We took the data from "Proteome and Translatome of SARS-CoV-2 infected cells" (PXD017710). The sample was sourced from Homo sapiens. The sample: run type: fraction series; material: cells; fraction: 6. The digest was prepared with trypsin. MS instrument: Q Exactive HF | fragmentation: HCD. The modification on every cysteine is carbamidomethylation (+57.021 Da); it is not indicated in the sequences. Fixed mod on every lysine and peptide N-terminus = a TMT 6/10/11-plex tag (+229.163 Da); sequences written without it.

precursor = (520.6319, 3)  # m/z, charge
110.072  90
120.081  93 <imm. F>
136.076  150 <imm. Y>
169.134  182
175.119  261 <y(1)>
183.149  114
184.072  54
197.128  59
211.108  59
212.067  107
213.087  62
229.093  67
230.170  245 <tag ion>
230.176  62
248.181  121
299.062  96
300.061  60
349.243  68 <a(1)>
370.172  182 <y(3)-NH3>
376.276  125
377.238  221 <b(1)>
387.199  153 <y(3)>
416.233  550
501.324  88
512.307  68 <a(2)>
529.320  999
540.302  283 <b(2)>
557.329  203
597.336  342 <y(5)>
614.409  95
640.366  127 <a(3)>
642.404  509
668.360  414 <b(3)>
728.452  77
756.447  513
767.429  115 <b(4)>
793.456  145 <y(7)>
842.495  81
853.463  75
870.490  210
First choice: FYQVPVPLPDR [secure, 99%]
Mods: only the fixed ones | Formula: C72[13C]4H115N16[15N]O18 | Matched intensity: 38% | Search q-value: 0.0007 | From protein: Small ribosomal subunit protein uS7m (MRPS7, Q9Y2R9) | Neutral mass: 1558.874 Da | Stretches of unproven order: P5-V6, P7-L8, P9-D10